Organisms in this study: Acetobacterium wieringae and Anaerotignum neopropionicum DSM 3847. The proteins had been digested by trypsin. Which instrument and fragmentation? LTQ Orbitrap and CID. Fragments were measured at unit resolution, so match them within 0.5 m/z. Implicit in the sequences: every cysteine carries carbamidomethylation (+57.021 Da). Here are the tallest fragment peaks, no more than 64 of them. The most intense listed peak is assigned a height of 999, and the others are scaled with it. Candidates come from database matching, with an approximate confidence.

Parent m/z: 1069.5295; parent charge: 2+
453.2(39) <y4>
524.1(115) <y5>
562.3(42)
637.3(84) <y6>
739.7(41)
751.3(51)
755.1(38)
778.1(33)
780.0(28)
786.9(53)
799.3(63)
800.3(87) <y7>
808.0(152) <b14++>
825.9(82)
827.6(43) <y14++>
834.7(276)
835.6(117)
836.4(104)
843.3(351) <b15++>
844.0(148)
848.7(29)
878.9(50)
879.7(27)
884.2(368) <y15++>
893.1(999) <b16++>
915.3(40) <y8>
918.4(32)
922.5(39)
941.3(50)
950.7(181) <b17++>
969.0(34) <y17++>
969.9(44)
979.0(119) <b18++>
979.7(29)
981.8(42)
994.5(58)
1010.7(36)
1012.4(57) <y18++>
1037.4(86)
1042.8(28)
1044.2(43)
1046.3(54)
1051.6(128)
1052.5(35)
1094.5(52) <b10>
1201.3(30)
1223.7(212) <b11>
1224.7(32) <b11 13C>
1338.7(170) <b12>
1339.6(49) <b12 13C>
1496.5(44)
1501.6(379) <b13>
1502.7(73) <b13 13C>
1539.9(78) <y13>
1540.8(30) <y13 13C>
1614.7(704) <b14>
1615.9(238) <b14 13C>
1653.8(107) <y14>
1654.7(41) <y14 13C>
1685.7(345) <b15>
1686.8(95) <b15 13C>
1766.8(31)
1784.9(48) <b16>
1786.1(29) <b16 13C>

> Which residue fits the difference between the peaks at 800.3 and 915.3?
Observed 115.0, residue mass 115.0, matched to aspartate (D).

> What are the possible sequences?
NSGLINPERIEDYLAVDGY
Certainty: 99%

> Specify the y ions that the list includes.
y4, y5, y6, y7, y8, y13, y14, y15, y17 and y18.